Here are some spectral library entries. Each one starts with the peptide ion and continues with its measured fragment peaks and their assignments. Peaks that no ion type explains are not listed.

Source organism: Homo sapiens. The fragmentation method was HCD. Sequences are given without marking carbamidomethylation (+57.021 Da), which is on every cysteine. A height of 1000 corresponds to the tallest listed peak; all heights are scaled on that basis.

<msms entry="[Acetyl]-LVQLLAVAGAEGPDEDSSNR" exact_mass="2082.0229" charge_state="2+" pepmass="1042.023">
<mass_to_charge>175.120 214.156 228.135 242.151 245.078 255.172 341.220 355.236 376.196 383.231 426.275 463.229 468.322 479.290 496.316 578.257 609.401 680.438 689.290 707.297 779.508 850.549 919.378 958.393 976.402 1087.434 1105.443 1176.484 1233.507 1304.543 1403.610</mass_to_charge>
<y>26 25 291 38 18 264 47 43 29 541 21 215 42 10 1000 75 668 495 18 108 131 26 102 11 321 38 66 55 191 96 29</y>
<assignment>"y1" "int QL-CO" "int VQ" "int QL" "int DE" "b2" "int VQL" "a3" "y3" "b3" "int QLLA" "y4" "a4" "b4-NH3" "b4" "y5" "b5" "b6" "y6-H2O" "y6" "b7" "b8" "y8" "y9-H2O" "y9" "y10-H2O" "y10" "y11" "y12" "y13" "y14"</assignment>
</msms>
ID confidence: 0.99

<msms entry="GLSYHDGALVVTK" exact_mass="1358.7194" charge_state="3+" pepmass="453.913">
<mass_to_charge>110.072 129.102 130.086 136.076 143.118 147.113 171.113 173.128 201.123 230.150 244.093 248.160 253.093 301.129 347.229 357.177 370.151 381.152 388.162 446.297 470.267 503.189 595.314 687.440 802.467 939.525</mass_to_charge>
<y>428 342 141 84 1000 203 127 44 52 82 47 304 112 46 111 56 84 51 52 60 161 33 34 64 90 33</y>
<assignment>"Imm-H" "y1-H2O" "y1-NH3" "Imm-Y" "a2" "y1" "b2" "int LS-CO" "int LS" "a3" "int DGA" "y2" "int HD" "int YH" "y3" "int DGAL" "int SYH-H2O" "int HDGA" "int SYH" "y4" "y9++" "int SYHD" "y11++" "y7" "y8" "y9"</assignment>
</msms>
ID confidence: 0.99

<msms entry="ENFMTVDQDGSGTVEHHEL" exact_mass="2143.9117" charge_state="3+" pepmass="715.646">
<mass_to_charge>120.081 173.129 201.124 226.083 244.093 373.152 391.161 398.205 533.252 535.264 646.287 654.796 664.307 712.303 761.842 763.381 803.860 812.367 864.427 877.894 921.440 951.423 1008.472 1065.502 1180.530 1423.604</mass_to_charge>
<y>915 388 191 494 1000 808 295 249 110 262 430 213 316 733 623 186 115 824 203 363 284 212 246 510 295 260</y>
<assignment>"Imm-F" "int TV-CO" "int TV" "b2-H2O" "b2" "b3-H2O" "b3" "y3" "y10++" "y4" "y5-H2O" "y12++" "y5" "y13++" "y14++" "y6" "y15-NH3++" "y15++" "y7" "y16++" "y8" "y17++" "y9" "y10" "y11" "y13"</assignment>
</msms>
ID confidence: 0.99

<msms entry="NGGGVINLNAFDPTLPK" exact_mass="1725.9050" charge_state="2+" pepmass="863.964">
<mass_to_charge>129.103 147.114 172.073 226.156 228.135 229.094 244.167 269.089 271.141 286.116 357.190 357.252 367.173 368.158 385.185 481.242 498.271 555.353 595.285 670.384 708.371 725.395 817.448 888.487 1002.531 1115.615 1229.662 1342.748</mass_to_charge>
<y>113 73 152 127 84 149 838 136 103 735 366 91 105 365 315 122 58 1000 119 117 97 72 176 224 477 229 478 408</y>
<assignment>"y1-H2O" "y1" "b2" "y2-H2O" "int IN" "b3" "y2" "b4-NH3" "int GGGV" "b4" "a5" "y3" "b5-H2O" "b5-NH3" "b5" "b6-NH3" "b6" "y5" "b7-NH3" "y6" "b8-NH3" "b8" "y7" "y8" "y9" "y10" "y11" "y12"</assignment>
</msms>
ID confidence: 0.99